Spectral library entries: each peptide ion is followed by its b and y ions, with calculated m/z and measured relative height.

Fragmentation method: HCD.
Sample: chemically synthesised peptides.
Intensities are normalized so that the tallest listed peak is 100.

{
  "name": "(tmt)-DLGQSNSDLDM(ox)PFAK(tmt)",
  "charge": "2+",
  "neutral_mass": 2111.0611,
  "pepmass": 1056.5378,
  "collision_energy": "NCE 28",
  "peak_list": [[345.197, 33, "b1"], [376.276, 44, "y1"], [447.313, 22, "y2"], [458.281, 22, "b2"], [515.303, 11, "b3"], [643.361, 22, "b4"], [691.434, 56, "y4"], [730.393, 11, "b5"], [838.469, 67, "y5"], [844.436, 11, "b6"], [1046.495, 56, "b8"], [1066.580, 33, "y7"], [1274.606, 100, "b10"], [1421.642, 11, "b11"]]
}

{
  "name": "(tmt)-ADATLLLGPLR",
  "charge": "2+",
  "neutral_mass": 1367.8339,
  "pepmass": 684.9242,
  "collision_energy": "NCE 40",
  "peak_list": [[175.119, 57, "y1"], [288.203, 2, "y2"], [301.207, 21, "b1"], [385.256, 9, "y3"], [416.234, 76, "b2"], [442.277, 22, "y4"], [487.271, 20, "b3"], [555.361, 16, "y5"], [588.319, 55, "b4"], [668.445, 14, "y6"], [701.403, 100, "b5"], [781.529, 18, "y7"], [814.487, 86, "b6"], [882.577, 16, "y8"], [927.571, 29, "b7"], [953.614, 82, "y9"], [984.593, 34, "b8"], [1068.641, 31, "y10"]]
}

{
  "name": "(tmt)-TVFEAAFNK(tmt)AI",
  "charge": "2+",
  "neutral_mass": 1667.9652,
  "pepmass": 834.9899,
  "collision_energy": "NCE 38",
  "peak_list": [[331.218, 94, "b1"], [430.286, 90, "b2"], [560.397, 37, "y3"], [577.355, 58, "b3"], [674.440, 49, "y4"], [706.397, 100, "b4"], [777.434, 91, "b5"], [821.508, 47, "y5"], [848.472, 61, "b6"], [892.545, 52, "y6"], [963.582, 45, "y7"], [995.540, 34, "b7"], [1092.625, 19, "y8"], [1109.583, 34, "b8"], [1239.693, 31, "y9"], [1338.762, 24, "y10"]]
}

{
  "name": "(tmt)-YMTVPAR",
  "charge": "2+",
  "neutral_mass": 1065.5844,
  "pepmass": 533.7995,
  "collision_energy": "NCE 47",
  "peak_list": [[175.119, 100, "y1"], [246.156, 3, "y2"], [343.209, 32, "y3"], [393.234, 36, "b1"], [442.277, 7, "y4"], [524.274, 32, "b2"], [543.325, 5, "y5"], [625.322, 39, "b3"], [674.365, 6, "y6"], [724.390, 9, "b4"]]
}

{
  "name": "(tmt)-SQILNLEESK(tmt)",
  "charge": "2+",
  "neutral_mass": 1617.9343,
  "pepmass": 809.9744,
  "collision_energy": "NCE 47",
  "peak_list": [[317.202, 58, "b1"], [376.276, 12, "y1"], [445.261, 100, "b2"], [463.308, 14, "y2"], [558.345, 32, "b3"], [592.350, 7, "y3"], [671.429, 15, "b4"], [721.393, 4, "y4"], [785.472, 14, "b5"], [834.477, 2, "y5"], [898.556, 2, "b6"], [948.520, 2, "y6"], [1027.599, 1, "b7"], [1061.604, 1, "y7"]]
}

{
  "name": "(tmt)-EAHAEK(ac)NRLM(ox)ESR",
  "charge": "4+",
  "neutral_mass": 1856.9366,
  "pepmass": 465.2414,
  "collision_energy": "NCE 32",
  "peak_list": [[175.119, 5, "y1"], [262.151, 26, "y2"], [284.158, 100, "b3²⁺"], [319.677, 18, "b4²⁺"], [359.213, 25, "b1"], [364.526, 1, "y8³⁺"], [384.198, 10, "b5²⁺"], [391.194, 5, "y3"], [403.218, 6, "b8³⁺"], [404.211, 3, "y6²⁺"], [430.250, 70, "b2"], [440.912, 3, "b9³⁺"], [461.232, 28, "y7²⁺"], [469.251, 9, "b6²⁺"], [476.905, 10, "y11³⁺"], [489.924, 6, "b10³⁺"], [500.584, 16, "y12³⁺"], [526.272, 4, "b7²⁺"], [532.938, 10, "b11³⁺"], [538.229, 4, "y4"], [546.285, 28, "y8²⁺"], [561.949, 3, "b12³⁺"], [567.309, 21, "b3"], [610.806, 35, "y9²⁺"], [646.325, 60, "y10²⁺"], [651.313, 3, "y5"], [767.389, 2, "b5"]]
}

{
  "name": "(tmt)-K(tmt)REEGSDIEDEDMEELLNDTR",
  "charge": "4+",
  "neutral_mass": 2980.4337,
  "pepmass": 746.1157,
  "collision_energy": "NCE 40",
  "peak_list": [[175.119, 36, "y1"], [276.167, 94, "y2"], [391.194, 6, "y3"], [420.903, 38, "b7³⁺"], [436.790, 4, "b3²⁺"], [458.598, 4, "b8³⁺"], [501.311, 10, "b4²⁺"], [501.612, 3, "b9³⁺"], [505.237, 20, "y4"], [539.954, 18, "b10³⁺"], [573.338, 5, "b6²⁺"], [582.969, 4, "b11³⁺"], [618.321, 30, "y5"], [621.311, 13, "b12³⁺"], [630.851, 100, "b7²⁺"], [687.393, 15, "b8²⁺"], [731.405, 24, "y6"], [751.914, 23, "b9²⁺"], [809.428, 45, "b10²⁺"], [860.447, 26, "y7"], [873.949, 11, "b11²⁺"], [931.463, 79, "b12²⁺"], [989.490, 14, "y8"], [996.983, 5, "b13²⁺"], [1061.504, 5, "b14²⁺"], [1126.026, 4, "b15²⁺"]]
}

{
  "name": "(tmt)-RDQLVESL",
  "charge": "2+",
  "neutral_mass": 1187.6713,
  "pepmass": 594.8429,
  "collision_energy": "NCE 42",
  "peak_list": [[132.102, 66, "y1"], [219.134, 72, "y2"], [348.177, 2, "y3"], [371.724, 87, "b4²⁺"], [386.271, 16, "b1"], [421.258, 72, "b5²⁺"], [485.780, 100, "b6²⁺"], [501.298, 56, "b2"], [529.296, 18, "b7²⁺"], [560.329, 2, "y5"], [629.357, 33, "b3"], [742.441, 45, "b4"], [841.509, 20, "b5"], [970.552, 15, "b6"], [1057.584, 2, "b7"]]
}

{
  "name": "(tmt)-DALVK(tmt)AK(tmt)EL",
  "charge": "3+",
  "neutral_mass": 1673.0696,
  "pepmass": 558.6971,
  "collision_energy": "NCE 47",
  "peak_list": [[345.197, 100, "b1"], [416.234, 94, "b2"], [493.326, 15, "b5²⁺"], [523.852, 5, "y5²⁺"], [528.845, 7, "b6²⁺"], [529.318, 100, "b3"], [573.387, 7, "y6²⁺"], [618.402, 20, "y3"], [628.387, 50, "b4"], [629.929, 6, "y7²⁺"], [665.447, 9, "y8²⁺"], [689.440, 29, "y4"], [985.645, 1, "b5"], [1046.697, 5, "y5"], [1145.766, 2, "y6"]]
}

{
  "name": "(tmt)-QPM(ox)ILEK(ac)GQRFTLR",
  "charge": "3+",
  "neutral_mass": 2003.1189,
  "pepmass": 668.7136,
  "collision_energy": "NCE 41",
  "peak_list": [[120.081, 4, "imm. F"], [175.119, 60, "y1"], [288.203, 7, "y2"], [346.714, 2, "y5²⁺"], [358.229, 100, "b1"], [389.251, 7, "y3"], [439.254, 3, "y7²⁺"], [455.282, 4, "b2"], [524.307, 26, "y8²⁺"], [536.319, 18, "y4"], [588.828, 2, "y9²⁺"], [602.317, 12, "b3"], [645.370, 4, "y10²⁺"], [701.912, 5, "y11²⁺"], [715.401, 7, "b4"]]
}

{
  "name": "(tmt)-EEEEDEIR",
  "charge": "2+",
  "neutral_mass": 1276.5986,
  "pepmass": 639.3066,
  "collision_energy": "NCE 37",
  "peak_list": [[175.119, 56, "y1"], [288.203, 100, "y2"], [359.213, 17, "b1"], [417.246, 51, "y3"], [488.255, 15, "b2"], [532.273, 14, "y4"], [617.298, 21, "b3"], [661.315, 11, "y5"], [746.341, 19, "b4"], [790.358, 11, "y6"], [861.368, 86, "b5"], [919.400, 13, "y7"], [990.410, 71, "b6"], [1103.494, 13, "b7"]]
}

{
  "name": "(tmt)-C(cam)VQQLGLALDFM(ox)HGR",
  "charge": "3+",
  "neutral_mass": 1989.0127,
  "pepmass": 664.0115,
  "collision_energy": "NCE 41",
  "peak_list": [[175.119, 14, "y1"], [185.103, 2, "y3²⁺"], [232.140, 15, "y2"], [258.621, 1, "y4²⁺"], [332.155, 4, "y5²⁺"], [369.199, 22, "y3"], [389.669, 4, "y6²⁺"], [390.201, 55, "b1"], [446.211, 3, "y7²⁺"], [481.729, 2, "y8²⁺"], [489.269, 85, "b2"], [516.235, 5, "y4"], [617.328, 100, "b3"], [663.303, 13, "y5"], [745.386, 95, "b4"], [778.330, 14, "y6"], [858.471, 18, "b5"], [891.414, 8, "y7"], [915.492, 59, "b6"], [962.451, 8, "y8"], [1028.576, 5, "b7"], [1075.535, 1, "y9"], [1099.613, 3, "b8"], [1132.557, 4, "y10"]]
}

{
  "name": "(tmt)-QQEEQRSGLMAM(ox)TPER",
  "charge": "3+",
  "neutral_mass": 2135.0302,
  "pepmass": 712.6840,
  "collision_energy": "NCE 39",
  "peak_list": [[175.119, 100, "y1"], [358.229, 33, "b1"], [401.214, 67, "y3"], [486.287, 20, "b2"], [502.262, 20, "y4"], [514.770, 27, "b6²⁺"], [558.286, 7, "b7²⁺"], [615.330, 40, "b3"], [643.339, 27, "b9²⁺"], [696.840, 20, "y12²⁺"], [708.859, 40, "b10²⁺"], [720.334, 13, "y6"], [744.373, 100, "b4"], [761.361, 7, "y13²⁺"], [817.895, 7, "b12²⁺"], [872.431, 13, "b5"]]
}